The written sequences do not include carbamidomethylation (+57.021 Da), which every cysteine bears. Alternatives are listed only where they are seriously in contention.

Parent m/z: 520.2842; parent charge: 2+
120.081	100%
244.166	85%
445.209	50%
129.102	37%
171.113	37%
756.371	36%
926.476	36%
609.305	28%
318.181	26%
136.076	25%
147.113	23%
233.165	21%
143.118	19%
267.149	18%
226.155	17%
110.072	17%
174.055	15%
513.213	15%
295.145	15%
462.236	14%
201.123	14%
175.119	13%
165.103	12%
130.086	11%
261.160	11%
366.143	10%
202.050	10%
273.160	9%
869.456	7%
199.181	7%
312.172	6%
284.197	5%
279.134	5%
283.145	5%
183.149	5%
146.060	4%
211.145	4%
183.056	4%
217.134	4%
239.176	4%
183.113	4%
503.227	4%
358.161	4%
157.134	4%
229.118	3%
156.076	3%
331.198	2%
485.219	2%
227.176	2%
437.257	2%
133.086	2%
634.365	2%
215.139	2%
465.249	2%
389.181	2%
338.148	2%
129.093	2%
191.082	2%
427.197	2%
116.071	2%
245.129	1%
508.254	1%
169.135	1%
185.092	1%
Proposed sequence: IGLFFW[Dioxidation]PK (confidence 0.90)
PTMs: dioxidation on W6
Monoisotopic mass: 1038.5539 Da
Precursor mass error: -0.0 ppm
Matched intensity: 75%
Cleavages seen: 7 of 7
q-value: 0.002
Measured neutral mass: 1038.554 Da
Residues whose order the peaks leave open: none
Peaks accounted for:
120.081	imm(F)
129.102	y1-H2O
130.086	y1-NH3
143.118	a2
147.113	y1
171.113	b2
226.155	y2-H2O
233.165	int(LF-CO)
244.166	y2
261.160	int(LF)
267.149	int(FF-CO)
284.197	b3
295.145	int(FF)
318.181	int(GLF)
338.148	int(FW[Dioxidation]-CO)
366.143	int(FW[Dioxidation])
445.209	y3-NH3
462.236	y3
465.249	int(GLFF)
513.213	int(FFW[Dioxidation])
609.305	y4
756.371	y5
869.456	y6
926.476	y7

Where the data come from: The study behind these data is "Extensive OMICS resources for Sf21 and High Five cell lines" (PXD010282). The study's record names Spodoptera frugiperda and Trichoplusia ni. Sample details: strain: Sf21; material: cells; extract: tryptic peptides, high pH reversed-phase prefractionated; method: MaxQuant Andromeda peak list, HCD FTMS. Digest: trypsin. Fragments with a clear isotope pattern were recalculated as singly charged ions.